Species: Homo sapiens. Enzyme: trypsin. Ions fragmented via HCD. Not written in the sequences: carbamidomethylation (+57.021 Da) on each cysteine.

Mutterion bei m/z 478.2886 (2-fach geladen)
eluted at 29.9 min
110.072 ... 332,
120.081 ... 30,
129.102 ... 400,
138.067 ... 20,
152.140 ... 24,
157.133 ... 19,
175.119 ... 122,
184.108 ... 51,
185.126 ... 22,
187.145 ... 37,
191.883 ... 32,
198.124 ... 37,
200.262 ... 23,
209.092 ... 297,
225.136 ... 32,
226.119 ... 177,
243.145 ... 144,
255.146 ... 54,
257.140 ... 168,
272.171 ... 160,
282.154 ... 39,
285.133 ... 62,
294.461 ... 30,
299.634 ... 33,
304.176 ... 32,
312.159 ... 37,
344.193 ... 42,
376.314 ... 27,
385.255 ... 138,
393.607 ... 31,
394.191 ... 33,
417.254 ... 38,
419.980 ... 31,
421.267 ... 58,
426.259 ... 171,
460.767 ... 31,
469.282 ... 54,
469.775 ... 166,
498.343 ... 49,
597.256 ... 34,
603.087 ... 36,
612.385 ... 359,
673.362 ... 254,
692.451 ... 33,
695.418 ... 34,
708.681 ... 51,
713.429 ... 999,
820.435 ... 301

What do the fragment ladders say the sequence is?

Neutral mass 954.563 Da (precursor m/z 478.2886, 2+).

y series, read from the C-terminus, starting from water plus a proton (19.018):
y1 175.119: +156.101 = R
y2 272.171: +97.052 = P
y3 385.255: +113.084 = L/I
y4 498.343: +113.088 = L/I
y5 612.385: +114.042 = N
y6 713.429: +101.044 = T
MH+ minus the last y ion: 242.14 = possibly E + L/I, or K + N

b-ion series, N-terminus onward, starting at 1.007 (a proton):
b2 243.145: +242.138 = possibly E + L/I, or K + N
b3 344.193: +101.048 = T

Sequence with mass gaps: {242.138}TNLLPR. Any L could be I.

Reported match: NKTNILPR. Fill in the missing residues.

242.138 = NK (calculated 242.138)
The peptide's calculated mass is 954.561 Da.

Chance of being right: 0.99
Annotated peaks: y1 = 175.119; y2 = 272.171; y3 = 385.255; y4 = 498.343; y5 = 612.385; y6 = 713.429; y7^2 = 421.267; b2 = 243.145; b3 = 344.193; y2-17 = 255.146; y6-18 = 695.418; b2-18 = 225.136; b2-17 = 226.119; p-18^2 = 469.282; p-17^2 = 469.775